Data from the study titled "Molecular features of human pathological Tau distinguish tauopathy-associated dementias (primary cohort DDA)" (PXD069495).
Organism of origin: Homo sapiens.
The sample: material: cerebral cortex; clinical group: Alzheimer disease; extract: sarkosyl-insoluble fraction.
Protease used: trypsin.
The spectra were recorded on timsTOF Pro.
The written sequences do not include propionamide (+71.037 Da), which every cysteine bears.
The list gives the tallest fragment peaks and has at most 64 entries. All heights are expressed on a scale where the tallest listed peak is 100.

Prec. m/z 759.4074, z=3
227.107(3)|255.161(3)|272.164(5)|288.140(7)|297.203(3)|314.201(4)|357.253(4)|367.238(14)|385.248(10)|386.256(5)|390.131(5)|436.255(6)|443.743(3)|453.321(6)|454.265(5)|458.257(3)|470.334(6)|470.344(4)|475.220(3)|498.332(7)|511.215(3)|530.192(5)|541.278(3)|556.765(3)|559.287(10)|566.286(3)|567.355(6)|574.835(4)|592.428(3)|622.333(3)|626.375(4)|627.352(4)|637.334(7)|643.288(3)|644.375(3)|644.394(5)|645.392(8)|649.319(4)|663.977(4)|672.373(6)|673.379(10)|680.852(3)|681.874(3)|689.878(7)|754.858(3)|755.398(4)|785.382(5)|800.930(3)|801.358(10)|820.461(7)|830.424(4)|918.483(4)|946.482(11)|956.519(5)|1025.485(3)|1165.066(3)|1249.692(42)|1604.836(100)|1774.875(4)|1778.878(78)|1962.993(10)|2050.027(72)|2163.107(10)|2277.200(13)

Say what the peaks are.
y6 (645.392), y9 +HSS (956.519), y12 +PPV (1249.692), y13++ +E (689.878), y15 +PE (1604.836), y16 +C (1778.878), y17++ +L (946.482), y18 +A (1962.993), y19 +S (2050.027), y20 +L (2163.107), b4 (385.248), b5 +L (498.332), b6 +C (672.373), b4-H2O (367.238), a5 (470.334), internal LC (288.140), internal CPEE (530.192), internal PEEPPV (649.319)

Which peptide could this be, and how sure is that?
LLSALCPEEPPVHSSAQIVSK (prob. 0.99)